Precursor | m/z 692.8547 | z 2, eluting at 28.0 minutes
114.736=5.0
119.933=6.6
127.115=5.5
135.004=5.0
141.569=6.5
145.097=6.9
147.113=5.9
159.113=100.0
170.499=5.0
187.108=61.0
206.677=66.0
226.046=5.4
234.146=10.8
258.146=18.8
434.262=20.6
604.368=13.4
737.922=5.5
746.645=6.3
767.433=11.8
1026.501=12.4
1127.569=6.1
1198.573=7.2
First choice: SVATGSDYGLSISK
Reliability: firm
PTMs: none
Theoretical neutral mass: 1383.6882 Da
Precursor mass error: +4.8 ppm
Intensity explained: 63%
Backbone bonds with an ion: 7 of 13
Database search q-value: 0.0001
Taxon: Pyrococcus furiosus
Measured neutral mass: 1383.695 Da
Peak annotations: 147.113 -> y1 | 159.113 -> a2 | 187.108 -> b2 | 234.146 -> y2 | 258.146 -> b3 | 434.262 -> y4 | 604.368 -> y6 | 767.433 -> y7 | 1127.569 -> y11

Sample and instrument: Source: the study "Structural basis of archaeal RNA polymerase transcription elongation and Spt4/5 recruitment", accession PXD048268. Species: Pyrococcus furiosus. Sample details: material: His-tag affinity eluate from cell lysate; genotype: His-tagged rpoD (RNA polymerase subunit D); treatment: pulldown bait: His-tagged RNA polymerase; time: 12 hours growth; medium: half-strength SME with yeast extract, peptone, pyruvate; setting: 95 °C, anaerobic. Proteins were digested with trypsin. MS/MS acquired on Q Exactive HF.